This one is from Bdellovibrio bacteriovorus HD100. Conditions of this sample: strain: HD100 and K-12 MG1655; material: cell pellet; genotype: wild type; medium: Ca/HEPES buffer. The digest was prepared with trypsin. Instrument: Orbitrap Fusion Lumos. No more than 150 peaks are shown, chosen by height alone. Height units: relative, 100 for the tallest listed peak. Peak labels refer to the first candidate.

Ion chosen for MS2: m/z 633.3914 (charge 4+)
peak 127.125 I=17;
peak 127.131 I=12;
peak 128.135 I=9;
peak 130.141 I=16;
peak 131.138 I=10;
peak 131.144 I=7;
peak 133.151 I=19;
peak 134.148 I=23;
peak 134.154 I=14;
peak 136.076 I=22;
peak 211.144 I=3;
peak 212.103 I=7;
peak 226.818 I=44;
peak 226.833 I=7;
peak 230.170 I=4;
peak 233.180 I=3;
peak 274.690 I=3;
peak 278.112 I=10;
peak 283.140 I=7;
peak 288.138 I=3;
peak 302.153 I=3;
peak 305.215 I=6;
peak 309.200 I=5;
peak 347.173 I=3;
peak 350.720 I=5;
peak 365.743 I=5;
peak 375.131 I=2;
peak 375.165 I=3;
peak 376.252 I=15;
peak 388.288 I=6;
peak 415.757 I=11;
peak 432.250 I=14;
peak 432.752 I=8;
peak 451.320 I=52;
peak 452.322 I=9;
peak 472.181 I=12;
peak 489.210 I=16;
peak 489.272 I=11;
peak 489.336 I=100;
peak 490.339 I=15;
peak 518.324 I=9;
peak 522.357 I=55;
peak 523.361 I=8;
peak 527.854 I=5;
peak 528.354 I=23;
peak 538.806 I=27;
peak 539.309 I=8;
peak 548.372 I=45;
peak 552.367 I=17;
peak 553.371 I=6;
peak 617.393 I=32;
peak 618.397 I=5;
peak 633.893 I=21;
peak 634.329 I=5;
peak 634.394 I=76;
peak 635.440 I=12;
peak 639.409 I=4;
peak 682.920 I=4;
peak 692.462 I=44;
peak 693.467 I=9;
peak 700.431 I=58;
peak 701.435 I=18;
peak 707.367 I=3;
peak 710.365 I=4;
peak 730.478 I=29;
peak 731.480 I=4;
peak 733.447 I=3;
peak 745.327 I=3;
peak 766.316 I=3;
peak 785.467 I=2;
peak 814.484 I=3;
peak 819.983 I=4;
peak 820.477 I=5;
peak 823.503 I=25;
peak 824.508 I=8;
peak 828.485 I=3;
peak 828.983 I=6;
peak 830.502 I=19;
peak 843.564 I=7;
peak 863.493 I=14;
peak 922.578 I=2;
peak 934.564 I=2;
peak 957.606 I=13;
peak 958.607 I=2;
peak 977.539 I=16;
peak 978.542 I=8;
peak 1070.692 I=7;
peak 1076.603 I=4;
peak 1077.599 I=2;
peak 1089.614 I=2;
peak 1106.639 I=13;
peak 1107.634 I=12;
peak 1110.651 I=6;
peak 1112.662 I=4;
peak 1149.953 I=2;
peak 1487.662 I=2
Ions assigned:
- 451.320: y1
- 552.367: y2
- 518.324: b2
- 617.393: b3
- 730.478: b4
- 639.409: b6 2+
- 682.920: b7 2+
- 828.485: b10 2+
- 305.215: whole tag
- 127.125: reporter
- 127.131: reporter
- 128.135: reporter
- 130.141: reporter
- 131.138: reporter
- 131.144: reporter
- 133.151: reporter
- 134.148: reporter
- 134.154: reporter
- 452.322: y1 isotope
- 553.371: y2 isotope
- 618.397: b3 isotope
- 731.480: b4 isotope
- 828.983: b10 2+ isotope
Call: (+304.21)-NVVIDK(+304.21)SFGSPLITK(+304.21)
P(correct): 99%
Runners-up: none found
Modified residues: a TMTpro tag on the N-terminus, a TMTpro tag on K6 and a TMTpro tag on K15 | Molecular formula: C98[13C]21H199N21[15N]6O31 | Theoretical neutral mass: 2529.5352 Da | Protein: Chaperonin GroEL (groEL, Q6MRI1) | Protein positions: 36-50 | Residues the ladder does not order: N1-V2, D5-K6, F8-S10, P11-I13
Looks chimeric with: (+304.21)-AIPNYNVMGLAK(+304.21), 3+, precursor 633.71. Ions: b2 489.336, y2 522.357, y3 635.440, y4 692.462, b4 700.431, y5 823.503, b5 863.493, b6 977.539, b7 1076.603